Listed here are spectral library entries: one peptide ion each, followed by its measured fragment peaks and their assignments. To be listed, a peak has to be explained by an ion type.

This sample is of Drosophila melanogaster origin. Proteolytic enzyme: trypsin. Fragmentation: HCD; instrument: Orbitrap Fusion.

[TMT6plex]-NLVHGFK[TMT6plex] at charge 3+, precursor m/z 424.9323
120.081 / 2 <imm(F)>
167.093 / 2 <internal HG-28>
195.088 / 7 <internal HG>
230.170 / 25 <cleaved tag>
316.218 / 8 <a1>
342.156 / 1 <internal HGF>
344.213 / 75 <b1>
347.216 / 5 <b4^2>
359.216 / 7 <y4^2>
375.727 / 3 <b5^2>
376.276 / 27 <y1>
429.302 / 39 <a2>
457.297 / 100 <b2>
523.345 / 20 <y2>
528.371 / 13 <a3>
556.366 / 54 <b3>
580.366 / 63 <y3>
693.426 / 1 <b4>
717.426 / 10 <y4>
Reliability: secure

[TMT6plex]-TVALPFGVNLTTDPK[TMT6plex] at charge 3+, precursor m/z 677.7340
157.097 / 2 <internal GV>
200.139 / 4 <internal NL-28>
214.118 / 2 <internal VN>
217.133 / 4 <internal PF-28>
228.134 / 3 <internal NL>
230.170 / 9 <cleaved tag>
237.168 / 3 <y2^2>
245.128 / 3 <internal PF>
271.140 / 2 <internal GVN>
302.149 / 11 <internal PFG>
311.171 / 1 <internal NLT-18>
329.181 / 1 <internal NLT>
331.217 / 3 <b1>
376.275 / 9 <y1>
401.217 / 2 <internal PFGV>
402.291 / 1 <a2>
430.285 / 8 <b2>
473.328 / 100 <y2>
501.323 / 30 <b3>
515.261 / 4 <internal PFGVN>
586.412 / 5 <a4>
588.355 / 6 <y3>
614.407 / 73 <b4>
628.344 / 2 <internal PFGVNL>
689.402 / 8 <y4>
711.459 / 2 <b5>
790.450 / 10 <y5>
830.533 / 2 <a6>
858.528 / 9 <b6>
903.534 / 2 <y6>
915.549 / 26 <b7>
986.623 / 1 <a8>
1014.617 / 5 <b8>
1017.577 / 2 <y7>
1128.660 / 4 <b9>
Reliability: secure

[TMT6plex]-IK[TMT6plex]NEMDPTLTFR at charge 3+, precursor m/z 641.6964
120.081 / 6 <imm(F)>
158.092 / 4 <y1-17>
175.119 / 18 <y1>
199.107 / 2 <internal PT>
230.170 / 50 <cleaved tag>
305.160 / 5 <y2-17>
315.259 / 19 <a1>
322.187 / 3 <y2>
343.254 / 42 <b1>
350.759 / 3 <b2^2>
406.208 / 3 <y3-17>
407.780 / 4 <b3^2>
423.234 / 3 <y3>
472.302 / 16 <b4^2>
536.318 / 2 <y4>
537.822 / 6 <b5^2>
595.335 / 82 <b6^2>
635.693 / 3 <precursor-18^3>
636.024 / 4 <precursor-17^3>
637.365 / 3 <y5>
643.861 / 3 <b7^2>
685.380 / 8 <b8-18^2>
694.385 / 13 <b8^2>
716.408 / 5 <y6-18>
717.388 / 4 <y6-17>
734.418 / 100 <y6>
750.927 / 3 <b9^2>
790.918 / 5 <y11^2>
792.446 / 3 <b10-18^2>
849.447 / 3 <y7>
980.485 / 3 <y8>
1189.664 / 4 <b6>
1223.570 / 3 <y10>
Reliability: secure

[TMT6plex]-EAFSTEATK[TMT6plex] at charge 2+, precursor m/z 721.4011
230.170 / 100 <cleaved tag>
331.217 / 24 <a1>
359.212 / 46 <b1>
376.275 / 40 <y1>
402.254 / 11 <a2>
430.249 / 29 <b2>
459.312 / 10 <y2-18>
477.322 / 17 <y2>
548.359 / 22 <y3>
549.323 / 9 <a3>
577.318 / 21 <b3>
636.354 / 6 <a4>
664.349 / 14 <b4>
677.403 / 9 <y4>
712.396 / 8 <precursor-18^2>
737.403 / 4 <a5>
765.397 / 8 <b5>
778.449 / 11 <y5>
865.482 / 17 <y6>
866.444 / 6 <a6>
876.430 / 4 <b6-18>
894.440 / 21 <b6>
965.477 / 15 <b7>
1012.550 / 11 <y7>
1066.524 / 6 <b8>
1083.589 / 12 <y8>
Reliability: secure